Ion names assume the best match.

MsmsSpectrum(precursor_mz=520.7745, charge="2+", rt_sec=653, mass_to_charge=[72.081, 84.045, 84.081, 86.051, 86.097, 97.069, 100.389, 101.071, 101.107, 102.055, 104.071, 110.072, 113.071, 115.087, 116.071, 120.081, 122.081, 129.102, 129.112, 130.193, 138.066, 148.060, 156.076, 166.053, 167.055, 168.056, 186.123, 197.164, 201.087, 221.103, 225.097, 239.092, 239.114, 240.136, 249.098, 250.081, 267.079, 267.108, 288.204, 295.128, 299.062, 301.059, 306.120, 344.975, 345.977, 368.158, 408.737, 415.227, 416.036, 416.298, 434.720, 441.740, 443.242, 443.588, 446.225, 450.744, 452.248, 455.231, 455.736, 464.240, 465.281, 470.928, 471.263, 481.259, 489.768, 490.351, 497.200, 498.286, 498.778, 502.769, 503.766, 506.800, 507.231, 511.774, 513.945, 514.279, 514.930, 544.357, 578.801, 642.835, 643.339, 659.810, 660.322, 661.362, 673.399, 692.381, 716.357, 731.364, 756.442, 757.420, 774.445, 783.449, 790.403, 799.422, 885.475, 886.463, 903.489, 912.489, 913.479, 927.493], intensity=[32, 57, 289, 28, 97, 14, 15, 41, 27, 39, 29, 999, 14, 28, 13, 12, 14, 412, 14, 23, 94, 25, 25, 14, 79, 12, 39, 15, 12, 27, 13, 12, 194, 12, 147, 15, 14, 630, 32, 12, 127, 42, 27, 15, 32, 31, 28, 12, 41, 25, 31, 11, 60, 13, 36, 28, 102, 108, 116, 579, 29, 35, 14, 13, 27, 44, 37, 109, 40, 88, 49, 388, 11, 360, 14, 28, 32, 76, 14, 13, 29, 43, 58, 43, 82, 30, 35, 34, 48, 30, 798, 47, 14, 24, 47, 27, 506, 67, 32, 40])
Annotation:
84.045 imm. E-H2O
84.081 imm. K-NH3
86.097 imm. L/I
101.071 imm. Q
101.107 imm. K
102.055 imm. E
110.072 imm. H
129.112 imm. R
239.114 a2+
249.098 b2-H2O+
267.108 b2+
288.204 y2+
368.158 b3+
416.298 y3+
443.242 y7-H2O++
446.225 b7-H2O++
452.248 y7++
455.231 b7++
455.736 b7++ 13C
497.200 b4+
511.774 p-H2O++
544.357 y4+
673.399 y5+
756.442 y6-H2O+
757.420 y6-NH3+
774.445 y6+
885.475 y7-H2O+
886.463 y7-NH3+
903.489 y7+
Likeliest peptide: HETEQKRL, 0.90
Modified residues: none; Calculated monoisotopic mass: 1039.5411 Da; Precursor mass error: -6.3 ppm; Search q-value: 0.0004; Protein's organism: Homo sapiens

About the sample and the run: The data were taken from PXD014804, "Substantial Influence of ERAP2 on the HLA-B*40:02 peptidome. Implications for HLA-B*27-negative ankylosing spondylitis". Sample: Homo sapiens. Recorded for this sample: strain: HMy2.C1R transfected with HLA-B*40:02; material: B lymphoblastoid cells; extract: HLA class I-bound peptides (W6/32 immunoaffinity, acid elution). Peptides analyzed as is, no protease digest. Setup: Q Exactive, HCD.